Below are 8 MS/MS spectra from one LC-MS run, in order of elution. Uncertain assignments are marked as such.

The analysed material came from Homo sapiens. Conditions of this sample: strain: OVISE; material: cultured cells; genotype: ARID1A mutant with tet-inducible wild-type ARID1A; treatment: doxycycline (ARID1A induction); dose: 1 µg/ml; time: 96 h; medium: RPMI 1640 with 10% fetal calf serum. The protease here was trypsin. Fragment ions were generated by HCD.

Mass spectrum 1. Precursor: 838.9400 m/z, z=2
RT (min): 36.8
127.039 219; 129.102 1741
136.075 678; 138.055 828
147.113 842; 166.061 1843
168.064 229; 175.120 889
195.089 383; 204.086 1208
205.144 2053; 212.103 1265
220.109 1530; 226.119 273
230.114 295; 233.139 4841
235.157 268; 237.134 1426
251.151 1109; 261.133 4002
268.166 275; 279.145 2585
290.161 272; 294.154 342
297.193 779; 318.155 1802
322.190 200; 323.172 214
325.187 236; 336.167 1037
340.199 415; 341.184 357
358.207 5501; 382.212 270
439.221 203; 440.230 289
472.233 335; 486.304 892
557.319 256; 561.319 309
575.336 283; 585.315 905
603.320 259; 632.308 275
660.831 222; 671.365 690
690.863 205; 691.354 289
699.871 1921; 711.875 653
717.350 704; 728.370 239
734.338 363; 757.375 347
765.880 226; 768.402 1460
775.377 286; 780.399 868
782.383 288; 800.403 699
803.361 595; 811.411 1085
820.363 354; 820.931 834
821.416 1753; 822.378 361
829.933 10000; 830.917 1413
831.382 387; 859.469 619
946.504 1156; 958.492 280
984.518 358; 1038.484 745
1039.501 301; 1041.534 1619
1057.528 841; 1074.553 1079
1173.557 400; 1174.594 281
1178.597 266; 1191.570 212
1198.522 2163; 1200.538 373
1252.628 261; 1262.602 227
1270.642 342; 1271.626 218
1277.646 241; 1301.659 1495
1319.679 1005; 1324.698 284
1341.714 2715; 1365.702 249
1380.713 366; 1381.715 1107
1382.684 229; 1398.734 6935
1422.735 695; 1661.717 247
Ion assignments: precursor-H2O^2 (829.933), y14 (1398.734), y3 (358.207), b2-H2O (261.133), y13 (1341.714), b2 (279.145), y14^2 (699.871), b3-H2O (318.155), y1-H2O (129.102), b13-H2O (1301.659), y15^2 (768.402), int PN (212.103), y9 (946.504), a2 (251.151), y14-NH3 (1381.715), y10 (1074.553), b3 (336.167), b13 (1319.679), b6-H2O (585.315), y4 (486.304), y1 (147.113), y10-NH3 (1057.528), b8-H2O (800.403), y13^2 (671.365), y8 (859.469), y3-H2O (340.199), b12-H2O (1173.557), int HG (195.089), y14-H2O (1380.713), y3-NH3 (341.184), b15-NH3^2 (757.375), b5-H2O (472.233), y14-NH3^2 (691.354), y13-NH3 (1324.698), int PGI (268.166), b6 (603.320), int GPGI (325.187), b15^2 (765.880), b12 (1191.570), y14-H2O^2 (690.863)
Putative peptide: [Acetyl]-VHGPGIQSGTTNKPNK (prob. 99%)
Modifications: acetylation on the N-terminus
Chemical formula: C71H117N23O24
Theoretical neutral mass: 1675.8642 Da
Intensity explained: 59%
Protein match: Filamin-A (FLNA, P21333)

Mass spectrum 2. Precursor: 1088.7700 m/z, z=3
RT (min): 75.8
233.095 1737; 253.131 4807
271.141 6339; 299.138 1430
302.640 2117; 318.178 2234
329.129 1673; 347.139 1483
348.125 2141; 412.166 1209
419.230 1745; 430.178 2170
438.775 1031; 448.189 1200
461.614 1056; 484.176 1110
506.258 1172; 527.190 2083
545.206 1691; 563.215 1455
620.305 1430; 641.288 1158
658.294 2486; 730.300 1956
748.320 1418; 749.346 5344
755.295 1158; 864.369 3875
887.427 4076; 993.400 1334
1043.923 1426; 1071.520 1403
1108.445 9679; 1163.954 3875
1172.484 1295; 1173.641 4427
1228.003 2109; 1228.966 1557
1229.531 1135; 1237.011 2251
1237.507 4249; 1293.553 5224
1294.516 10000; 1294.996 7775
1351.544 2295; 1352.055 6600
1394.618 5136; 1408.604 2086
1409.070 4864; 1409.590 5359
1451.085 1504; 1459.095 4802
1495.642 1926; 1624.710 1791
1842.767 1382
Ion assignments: y23^2 (1294.516), y10 (1108.445), y7 (749.346), y12 (1293.553), y13 (1394.618), y26^2 (1459.095), y22^2 iso1 (1237.507), y8 (864.369), y21-NH3^2 (1163.954), b7-H2O (658.294), y22^2 (1237.011), y3 (318.178), b5-H2O (430.178), int MTD (348.125), y22-H2O^2 (1228.003), y14 (1495.642), y15 (1624.710), y4 (419.230), int TM (233.095), b6-H2O (545.206), b4-H2O (329.129), b4 (347.139), b6 (563.215), y6 (620.305), y19^2 (1043.923), y14^2 (748.320), y17 (1842.767), y9 (993.400), y21^2 (1172.484), b5 (448.189), y5 (506.258)
Putative peptide: GGTMTDLDEQEDESMETTGKDEDENSTGNK selected as M+1 (prob. 90%)
Modifications: none
Chemical formula: C125H199N35O63S2
Theoretical neutral mass: 3262.2885 Da
Intensity explained: 57%
Protein match: SWI/SNF complex subunit SMARCC2 (SMARCC2, Q8TAQ2)

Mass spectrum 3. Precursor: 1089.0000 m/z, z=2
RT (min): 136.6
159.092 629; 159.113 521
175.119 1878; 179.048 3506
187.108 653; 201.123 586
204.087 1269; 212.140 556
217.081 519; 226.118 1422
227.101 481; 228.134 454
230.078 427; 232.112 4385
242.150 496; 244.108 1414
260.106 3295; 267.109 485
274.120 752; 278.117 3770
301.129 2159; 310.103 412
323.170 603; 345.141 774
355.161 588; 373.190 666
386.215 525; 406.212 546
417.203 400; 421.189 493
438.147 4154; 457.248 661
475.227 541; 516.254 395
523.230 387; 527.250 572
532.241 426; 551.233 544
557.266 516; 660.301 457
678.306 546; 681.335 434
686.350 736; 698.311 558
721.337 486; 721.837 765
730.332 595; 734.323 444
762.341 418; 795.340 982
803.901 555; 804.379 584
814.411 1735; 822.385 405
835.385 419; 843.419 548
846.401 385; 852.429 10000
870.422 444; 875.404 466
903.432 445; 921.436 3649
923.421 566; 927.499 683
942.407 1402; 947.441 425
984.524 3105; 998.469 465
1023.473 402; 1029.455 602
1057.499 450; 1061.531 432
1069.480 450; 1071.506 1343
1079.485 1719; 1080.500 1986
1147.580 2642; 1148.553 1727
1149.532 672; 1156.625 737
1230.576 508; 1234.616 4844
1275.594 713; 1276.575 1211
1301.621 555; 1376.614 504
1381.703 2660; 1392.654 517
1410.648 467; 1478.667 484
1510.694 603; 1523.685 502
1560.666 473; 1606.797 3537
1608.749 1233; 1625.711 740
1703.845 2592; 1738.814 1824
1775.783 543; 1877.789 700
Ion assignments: y16^2 (852.429), y12 (1234.616), y15 (1606.797), y10 (984.524), y13 (1381.703), y11 (1147.580), y16 (1703.845), y1 (175.119), y8 (814.411), b2 (244.108), b8 (942.407), b7 (795.340), y7 (686.350), y9 (927.499), y5 (457.248), imm. W (159.092), int PPQ (323.170), b9 (1029.455), y15^2 (803.901), y16-H2O^2 (843.419), y4 (386.215)
Putative peptide: GWNDPPQFSYGLQTQAGGPR selected as M+1 (prob. 85%)
Modifications: none
Chemical formula: C97H138N28O30
Theoretical neutral mass: 2175.0134 Da
Intensity explained: 37%
Protein match: Steroid receptor RNA activator 1 (SRA1, Q9HD15)

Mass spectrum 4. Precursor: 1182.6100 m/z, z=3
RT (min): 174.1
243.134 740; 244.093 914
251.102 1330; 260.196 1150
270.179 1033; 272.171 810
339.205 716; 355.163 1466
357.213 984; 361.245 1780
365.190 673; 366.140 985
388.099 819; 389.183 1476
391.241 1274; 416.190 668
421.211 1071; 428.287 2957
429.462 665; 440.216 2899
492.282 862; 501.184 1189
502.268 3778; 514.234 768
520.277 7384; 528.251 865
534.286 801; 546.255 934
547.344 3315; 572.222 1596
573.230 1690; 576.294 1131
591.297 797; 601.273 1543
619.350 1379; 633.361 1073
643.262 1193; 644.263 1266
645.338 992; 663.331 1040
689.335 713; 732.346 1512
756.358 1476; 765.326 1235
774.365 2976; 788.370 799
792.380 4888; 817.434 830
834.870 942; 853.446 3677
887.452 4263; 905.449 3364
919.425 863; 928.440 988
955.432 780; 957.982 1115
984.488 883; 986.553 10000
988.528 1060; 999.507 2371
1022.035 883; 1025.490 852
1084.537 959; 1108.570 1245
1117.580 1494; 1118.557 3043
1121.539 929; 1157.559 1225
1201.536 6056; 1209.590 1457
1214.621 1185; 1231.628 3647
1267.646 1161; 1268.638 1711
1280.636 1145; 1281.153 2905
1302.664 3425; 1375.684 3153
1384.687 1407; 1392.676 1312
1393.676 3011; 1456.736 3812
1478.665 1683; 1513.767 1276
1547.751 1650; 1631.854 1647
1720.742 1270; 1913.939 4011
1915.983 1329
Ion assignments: y9 (986.553), b5 (520.277), y18 (1913.939), y26^2 (1456.736), b5-H2O (502.268), y11 (1231.628), y12 (1302.664), y5 (547.344), int YIY (440.216), y3 (361.245), b14 (1631.854), y10 (1117.580), int PEQ (355.163), y22-NH3^2 (1209.590), b22^2 (1214.621), y23^2 (1267.646), y2 (260.196), b6 (633.361), int GLSY (421.211), b3 (270.179), y6-NH3 (645.338), b4 (357.213), b17-H2O^2 (984.488), a5 (492.282), b4-H2O (339.205)
Putative peptide: VGLSYIYNTVQQHKPEQGSLANMPNLDSVTLK selected as M+1 (prob. 65%); VGLSYIYN[Deamidated]TVQQHKPEQGSLANMPNLDSVTLK (prob. 15%); VGLSYIYNTVQQHKPEQ[Deamidated]GSLANMPNLDSVTLK (prob. 5%)
Protein match: Conserved oligomeric Golgi complex subunit 6 (COG6, Q9Y2V7)

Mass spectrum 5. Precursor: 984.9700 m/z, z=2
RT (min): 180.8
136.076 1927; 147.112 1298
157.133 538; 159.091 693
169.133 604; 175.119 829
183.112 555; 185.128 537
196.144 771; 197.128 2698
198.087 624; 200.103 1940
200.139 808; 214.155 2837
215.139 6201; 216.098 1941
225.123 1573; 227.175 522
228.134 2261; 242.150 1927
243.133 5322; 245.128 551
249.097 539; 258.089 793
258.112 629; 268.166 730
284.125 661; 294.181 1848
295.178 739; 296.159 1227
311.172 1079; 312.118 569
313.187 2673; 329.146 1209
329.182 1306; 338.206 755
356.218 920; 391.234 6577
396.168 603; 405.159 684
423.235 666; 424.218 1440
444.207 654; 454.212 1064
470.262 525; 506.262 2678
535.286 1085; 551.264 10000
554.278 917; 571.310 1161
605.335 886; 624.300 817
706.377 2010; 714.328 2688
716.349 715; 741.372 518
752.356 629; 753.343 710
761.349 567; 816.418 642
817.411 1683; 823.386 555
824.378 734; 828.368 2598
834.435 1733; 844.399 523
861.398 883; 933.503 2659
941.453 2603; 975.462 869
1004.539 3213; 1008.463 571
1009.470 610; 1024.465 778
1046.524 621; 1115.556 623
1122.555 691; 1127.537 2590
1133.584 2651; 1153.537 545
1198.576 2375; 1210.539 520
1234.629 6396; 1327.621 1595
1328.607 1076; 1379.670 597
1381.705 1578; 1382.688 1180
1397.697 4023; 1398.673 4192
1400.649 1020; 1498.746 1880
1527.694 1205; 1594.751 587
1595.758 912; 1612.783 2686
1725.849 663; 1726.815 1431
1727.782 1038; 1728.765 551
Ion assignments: y4 (551.264), a2 (214.155), y5 (714.328), b3 (313.187), y7 (941.453), y6 (828.368), y8 (1127.537), y9 (1198.576), imm. Y (136.076), b2 (242.150), y2 (294.181), y10 (1327.621), b2-NH3 (225.123), b4-NH3 (424.218), y1 (147.112), b3-NH3 (296.159), int AQE (329.146), y12 (1527.694), y3 (454.212), b12-NH3 (1400.649), precursor-H2O^2 (975.462), b6-NH3 (624.300), b3-H2O (295.178), b8-NH3 (824.378), b7-NH3 (753.343), imm. W (159.091), b10-H2O (1122.555), int PC[Carbamidomethyl]F (405.159), b4-H2O (423.235), b7-H2O (752.356), b9-H2O (1009.470), b8-H2O (823.386)
Putative peptide: QLAQEAEAWLNYPC[Carbamidomethyl]FK selected as M+1 (prob. 90%)
Modifications: carbamidomethylation on C14
Chemical formula: C90H130N22O26S
Theoretical neutral mass: 1966.9247 Da
Intensity explained: 35%
Protein match: 2'-5'-oligoadenylate synthase 1 (OAS1, P00973)

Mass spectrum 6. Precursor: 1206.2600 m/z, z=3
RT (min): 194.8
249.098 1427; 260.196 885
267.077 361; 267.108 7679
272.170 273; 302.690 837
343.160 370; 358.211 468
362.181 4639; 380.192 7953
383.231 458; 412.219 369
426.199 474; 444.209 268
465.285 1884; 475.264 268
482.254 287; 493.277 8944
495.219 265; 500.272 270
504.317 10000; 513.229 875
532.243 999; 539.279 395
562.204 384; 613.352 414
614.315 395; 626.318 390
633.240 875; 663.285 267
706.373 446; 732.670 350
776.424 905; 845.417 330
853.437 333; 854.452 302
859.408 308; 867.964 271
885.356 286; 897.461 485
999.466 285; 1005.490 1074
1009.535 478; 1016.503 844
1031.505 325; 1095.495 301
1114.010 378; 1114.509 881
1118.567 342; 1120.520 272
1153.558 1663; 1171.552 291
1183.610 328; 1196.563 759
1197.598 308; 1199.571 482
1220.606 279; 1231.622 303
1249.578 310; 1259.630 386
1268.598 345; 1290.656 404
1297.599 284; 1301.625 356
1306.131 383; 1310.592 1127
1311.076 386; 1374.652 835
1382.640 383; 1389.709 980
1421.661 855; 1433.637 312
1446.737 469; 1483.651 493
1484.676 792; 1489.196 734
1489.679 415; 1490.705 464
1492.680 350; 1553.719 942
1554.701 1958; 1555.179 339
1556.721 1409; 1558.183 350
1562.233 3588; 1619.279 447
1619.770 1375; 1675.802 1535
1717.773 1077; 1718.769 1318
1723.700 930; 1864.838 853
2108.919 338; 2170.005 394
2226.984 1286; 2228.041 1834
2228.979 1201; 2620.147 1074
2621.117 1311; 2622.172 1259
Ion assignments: y4 (504.317), b4 (493.277), b3 (380.192), b2 (267.108), b3-H2O (362.181), y28^2 (1562.233), y13 (1554.701), y9 (1153.558), b2-H2O (249.098), b28^2 (1556.721), y14 iso1 (1718.769), y19 (2226.984), y14 (1717.773), b9 (1005.490), b13 (1389.709), y28-NH3^2 (1553.719), b7 (776.424), y2 (260.196), y19^2 iso1 (1114.509), int PSVND (513.229), y15 (1864.838), y8 (1016.503), y12 (1483.651), b14 (1446.737), int PFL (358.211), b27-NH3^2 (1490.705), y6 (706.373), b12 (1290.656), y18 (2170.005), y23^2 (1306.131), y11 (1382.640), y19^2 (1114.010), int NDI (343.160), y10 (1268.598), b10 (1118.567), y7 (853.437), b19^2 (1031.505), y22^2 (1249.578), y14^2 (859.408), y8-NH3 (999.466), y23-NH3^2 (1297.599), b4-H2O (475.264), int NDIT (444.209)
Putative peptide: HELLPSVNDITAVGPAHFYATNDHYFSDPFLK selected as M+1 (prob. 90%)
Modifications: none
Chemical formula: C168H239N41O49
Theoretical neutral mass: 3614.7470 Da
Intensity explained: 67%
Protein match: Serum paraoxonase/arylesterase 2 (PON2, Q15165)

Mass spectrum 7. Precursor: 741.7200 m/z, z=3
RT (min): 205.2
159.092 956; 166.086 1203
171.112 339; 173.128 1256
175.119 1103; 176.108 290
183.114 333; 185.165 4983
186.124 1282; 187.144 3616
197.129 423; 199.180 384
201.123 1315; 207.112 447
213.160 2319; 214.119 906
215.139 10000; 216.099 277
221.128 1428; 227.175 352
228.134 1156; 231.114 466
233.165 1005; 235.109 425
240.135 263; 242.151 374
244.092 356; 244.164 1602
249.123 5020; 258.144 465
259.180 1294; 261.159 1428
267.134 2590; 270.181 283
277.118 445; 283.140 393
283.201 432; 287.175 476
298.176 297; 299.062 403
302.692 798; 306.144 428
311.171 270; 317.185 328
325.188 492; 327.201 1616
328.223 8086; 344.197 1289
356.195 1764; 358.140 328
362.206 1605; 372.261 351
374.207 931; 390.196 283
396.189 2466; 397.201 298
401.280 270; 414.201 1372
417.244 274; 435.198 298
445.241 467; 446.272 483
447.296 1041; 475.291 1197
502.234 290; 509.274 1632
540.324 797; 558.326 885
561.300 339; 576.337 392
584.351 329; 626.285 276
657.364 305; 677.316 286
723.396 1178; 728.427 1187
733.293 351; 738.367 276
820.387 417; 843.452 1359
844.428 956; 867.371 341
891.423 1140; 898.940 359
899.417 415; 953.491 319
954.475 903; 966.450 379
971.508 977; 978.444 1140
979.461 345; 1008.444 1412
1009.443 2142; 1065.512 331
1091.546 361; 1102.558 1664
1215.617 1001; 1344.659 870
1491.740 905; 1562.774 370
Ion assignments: a2 (185.165), b2 (213.160), y10 (1102.558), b3 (327.201), y2 (244.164), y8 (843.452), y7 (728.427), int GGL (228.134), y11 (1215.617), y9 (971.508), y13 (1491.740), y9-NH3 (954.475), y12 (1344.659), int SFA (306.144), y4-H2O^2 (242.151), y14 (1562.774), y16^2 (898.940), y3 (372.261), y9-H2O (953.491), int ELMQ (502.234)
Putative peptide: VLNVSFAFELMQDGGLEKPK selected as M+1 (prob. 85%)
Modifications: none
Chemical formula: C101H160N24O30S
Theoretical neutral mass: 2221.1453 Da
Intensity explained: 22%
Protein match: Alpha-parvin (PARVA, Q9NVD7)

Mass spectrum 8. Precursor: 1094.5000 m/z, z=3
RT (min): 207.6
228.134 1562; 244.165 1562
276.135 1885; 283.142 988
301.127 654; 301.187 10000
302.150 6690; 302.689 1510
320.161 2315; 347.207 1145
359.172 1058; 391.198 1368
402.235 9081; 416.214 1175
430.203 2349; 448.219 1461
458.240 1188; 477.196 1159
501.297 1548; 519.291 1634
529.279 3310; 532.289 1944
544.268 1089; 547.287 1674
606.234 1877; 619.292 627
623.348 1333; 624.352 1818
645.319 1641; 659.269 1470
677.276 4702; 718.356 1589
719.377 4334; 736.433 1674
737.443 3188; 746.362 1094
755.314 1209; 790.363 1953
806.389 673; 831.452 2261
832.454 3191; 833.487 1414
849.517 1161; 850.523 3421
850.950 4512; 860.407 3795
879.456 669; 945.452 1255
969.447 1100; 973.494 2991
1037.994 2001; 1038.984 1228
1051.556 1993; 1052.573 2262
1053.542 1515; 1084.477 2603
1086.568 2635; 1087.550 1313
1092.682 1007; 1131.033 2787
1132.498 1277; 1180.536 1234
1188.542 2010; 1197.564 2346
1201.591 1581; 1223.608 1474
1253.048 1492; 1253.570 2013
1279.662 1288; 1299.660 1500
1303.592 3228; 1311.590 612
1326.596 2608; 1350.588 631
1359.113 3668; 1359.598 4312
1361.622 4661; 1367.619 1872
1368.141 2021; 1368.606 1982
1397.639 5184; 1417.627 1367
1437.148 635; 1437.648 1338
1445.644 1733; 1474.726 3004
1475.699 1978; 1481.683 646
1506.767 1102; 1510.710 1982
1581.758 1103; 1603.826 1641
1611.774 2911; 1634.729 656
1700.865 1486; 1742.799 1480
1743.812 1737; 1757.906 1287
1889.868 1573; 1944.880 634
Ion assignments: y3 (301.187), b3-H2O (302.150), y12 (1361.622), y8 (860.407), y23-NH3^2 (1359.113), b6-H2O (529.279), y22^2 (1303.592), y13 (1474.726), y9 (973.494), y14 (1611.774), y19^2 (1131.033), y10 (1086.568), b5-H2O (430.203), b3 (320.161), y20^2 (1188.542), y18^2 (1037.994), int FAG (276.135), y23^2 (1367.619), y15 iso1 (1743.812), y25^2 (1445.644), b6 (547.287), y6 (645.319), a6 (519.291), y11 (1201.591), y16 (1889.868), int AGV (228.134), y2 (244.165), y21^2 (1253.048), y15 (1742.799), b5 (448.219), b4 (391.198), y25-NH3^2 iso1 (1437.648), y16^2 (945.452), y4 (416.214), y7 (746.362), y5 (544.268), y14^2 (806.389), b26-H2O^2 (1481.683), y25-NH3^2 (1437.148)
Putative peptide: ATFAGVQTEDWGQFMHIC[Carbamidomethyl]DIINTTQDGPK selected as M+1 (prob. 70%); ATFAGVQ[Deamidated]TEDWGQFMHIC[Carbamidomethyl]DIINTTQDGPK (prob. 20%)
Either deamidation, or the instrument picked a heavier isotope.
Protein match: TOM1-like protein 1 (TOM1L1, O75674)